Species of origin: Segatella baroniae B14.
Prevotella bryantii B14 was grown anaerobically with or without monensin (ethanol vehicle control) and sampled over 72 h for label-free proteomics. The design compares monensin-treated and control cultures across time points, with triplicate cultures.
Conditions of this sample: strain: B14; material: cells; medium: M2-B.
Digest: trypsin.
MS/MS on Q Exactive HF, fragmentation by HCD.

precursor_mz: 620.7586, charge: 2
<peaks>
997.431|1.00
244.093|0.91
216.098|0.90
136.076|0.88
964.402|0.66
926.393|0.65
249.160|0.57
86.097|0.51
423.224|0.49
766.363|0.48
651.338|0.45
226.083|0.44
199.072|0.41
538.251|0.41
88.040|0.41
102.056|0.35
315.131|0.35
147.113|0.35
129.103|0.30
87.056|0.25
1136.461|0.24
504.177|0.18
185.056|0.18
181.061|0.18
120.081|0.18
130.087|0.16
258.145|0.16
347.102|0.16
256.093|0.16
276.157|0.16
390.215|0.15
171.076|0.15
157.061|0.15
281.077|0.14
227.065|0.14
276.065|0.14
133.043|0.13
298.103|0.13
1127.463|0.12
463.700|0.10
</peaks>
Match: NEAC[Carbamidomethyl]DLDFEK
Reliability: 0.99
PTMs: carbamidomethylation on C4 | Precursor mass error: -4.1 ppm | Matched intensity: 71% | Bond coverage: 8 of 9 | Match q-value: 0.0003 | Source protein: Uridine phosphorylase (udp, D8DYI9) | Organism: Segatella baroniae | Neutral mass: 1239.503 Da | Residues whose order the peaks leave open: N1-E2
Peak assignments: y8 at 997.431 | b2 at 244.093 | a2 at 216.098 | y7 at 926.393 | immonium L/I at 86.097 | y3 at 423.224 | y6 at 766.363 | y5 at 651.338 | b2-H2O at 226.083 | y4 at 538.251 | immonium D at 88.040 | immonium E at 102.056 | b3 at 315.131 | y1 at 147.113 | y1-H2O at 129.103 | a1 at 87.056 | int. C[Carbamidomethyl]DLD at 504.177 | immonium F at 120.081 | y1-NH3 at 130.087 | y2-H2O at 258.145 | int. AC[Carbamidomethyl]D at 347.102 | y2 at 276.157 | b2-NH3 at 227.065 | int. C[Carbamidomethyl]D at 276.065 | immonium C(cam) at 133.043 | b3-NH3 at 298.103 | y7++ at 463.700